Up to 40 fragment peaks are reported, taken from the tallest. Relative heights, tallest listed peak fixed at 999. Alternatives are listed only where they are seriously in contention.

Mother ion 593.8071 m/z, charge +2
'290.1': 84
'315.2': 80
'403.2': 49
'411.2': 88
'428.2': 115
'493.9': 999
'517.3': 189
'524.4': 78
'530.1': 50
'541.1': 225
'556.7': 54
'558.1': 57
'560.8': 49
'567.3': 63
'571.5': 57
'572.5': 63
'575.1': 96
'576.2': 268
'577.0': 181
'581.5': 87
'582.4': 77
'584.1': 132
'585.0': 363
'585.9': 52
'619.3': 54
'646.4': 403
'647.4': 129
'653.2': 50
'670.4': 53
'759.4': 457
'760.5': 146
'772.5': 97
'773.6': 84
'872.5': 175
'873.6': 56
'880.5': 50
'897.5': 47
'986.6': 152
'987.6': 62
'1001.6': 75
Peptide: ANELLENLDR (near certain, 99%)
Mods: none
Molecular formula: C49H83N15O19
Cleavages seen: 7 of 9
Protein: Protein of uncharacterized function (DUF3781) (NCTC13307_04177, A0A381KK94)
Protein's organism: Clostridioides difficile
Measured neutral mass: 1185.600 Da
Interpreted peaks: 290.1 -> y2, 315.2 -> b3, 403.2 -> y3, 411.2 -> b4-NH3, 428.2 -> b4, 517.3 -> y4, 524.4 -> b5-NH3, 585.0 -> parent-H2O++, 646.4 -> y5, 647.4 -> y5 13C, 670.4 -> b6, 759.4 -> y6, 760.5 -> y6 13C, 872.5 -> y7, 873.6 -> y7 13C, 880.5 -> b8-NH3, 897.5 -> b8, 1001.6 -> y8

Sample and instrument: The specimen is from Clostridioides difficile 050-P50-2011. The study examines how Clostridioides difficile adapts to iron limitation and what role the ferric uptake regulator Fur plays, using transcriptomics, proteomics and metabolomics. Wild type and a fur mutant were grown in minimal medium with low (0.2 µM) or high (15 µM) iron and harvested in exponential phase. Experimental condition: material: cells (cytoplasmic proteome); genotype: wild type; treatment: high iron; dose: 15 µM iron; time: exponential growth phase; medium: Clostridium difficile minimal medium (CDMM). Enzyme used for proteolysis: trypsin. Mass spectrometer LTQ Orbitrap Elite, fragmentation CID. Fragment masses are of low resolution, good to about 0.5 m/z.